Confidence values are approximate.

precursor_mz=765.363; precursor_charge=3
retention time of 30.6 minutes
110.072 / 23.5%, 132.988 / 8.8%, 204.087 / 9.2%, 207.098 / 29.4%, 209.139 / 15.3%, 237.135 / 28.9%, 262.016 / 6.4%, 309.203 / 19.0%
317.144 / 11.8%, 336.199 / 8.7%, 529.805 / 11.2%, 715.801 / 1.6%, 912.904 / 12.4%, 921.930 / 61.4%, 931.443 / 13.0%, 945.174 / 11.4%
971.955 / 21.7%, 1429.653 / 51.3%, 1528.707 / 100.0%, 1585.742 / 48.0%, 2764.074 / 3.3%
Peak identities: y2 at 207.098, b2 at 237.135, b3 at 336.199, b12 at 1429.653, b13 at 1528.707, b14 at 1585.742, y3-H2O at 317.144, b17-H2O(2+) at 921.930, b18-NH3(2+) at 971.955, a2 at 209.139, imm H at 110.072
Leading candidate: HVVEGNREPTM(+15.99)YVGSTSVQTS (good, 90%)
Calculated mass: 2293.0645 Da | Intensity explained: 81% | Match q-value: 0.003 | Protein match: Complement C1s subcomponent (C1S, P09871) | Position in protein: 475-495

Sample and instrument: Sample species: Homo sapiens. Was there a digestion step? No, the peptides were measured without protease treatment. Spectra were acquired on Q Exactive.